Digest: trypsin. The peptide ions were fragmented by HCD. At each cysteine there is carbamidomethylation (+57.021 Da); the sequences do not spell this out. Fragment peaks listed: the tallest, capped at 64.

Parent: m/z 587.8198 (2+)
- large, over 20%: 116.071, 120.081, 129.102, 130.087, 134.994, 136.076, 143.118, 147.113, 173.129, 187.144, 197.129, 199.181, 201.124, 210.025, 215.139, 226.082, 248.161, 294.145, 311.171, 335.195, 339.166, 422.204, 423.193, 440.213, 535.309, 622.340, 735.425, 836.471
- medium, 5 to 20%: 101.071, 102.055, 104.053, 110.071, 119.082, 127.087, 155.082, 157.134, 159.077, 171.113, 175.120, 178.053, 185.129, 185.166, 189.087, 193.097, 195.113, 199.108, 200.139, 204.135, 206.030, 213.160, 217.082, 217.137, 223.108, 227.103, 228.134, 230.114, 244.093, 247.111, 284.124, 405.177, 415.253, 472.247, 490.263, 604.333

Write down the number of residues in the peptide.
11 residues in total.

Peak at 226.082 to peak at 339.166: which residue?
The spacing comes out at 113.084. That corresponds to leucine or isoleucine (L/I), residue mass 113.084.

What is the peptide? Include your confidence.
1. (pyro)-QNLTLSLSSTK - 99%

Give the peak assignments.
y1 147.11 | y2 248.16 | y3 335.20 | y5 535.31 | y6 622.34 | y7 735.43 | y8 836.47 | b2 226.08 | b3 339.17 | b4 440.21 | y1-H2O 129.10 | y1-NH3 130.09 | y6-H2O 604.33 | b4-H2O 422.20 | a3 311.17 | int(LS-CO) 173.13 | int(LT-CO) 187.14 | int(ST) 189.09 | int(LT-H2O) 197.13 | int(NL-CO) 200.14 | int(LS) 201.12 | int(LT) 215.14 | int(NL) 228.13 | int(LTLS) 415.25 | imm Q 101.07

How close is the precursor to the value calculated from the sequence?
Compared with the calculated m/z (587.8193), the error amounts to +0.8 ppm.

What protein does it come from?
Mitoguardin 1 (MIGA1, Q8NAN2), residues 133 to 143.

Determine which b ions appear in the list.
b2, b3 and b4.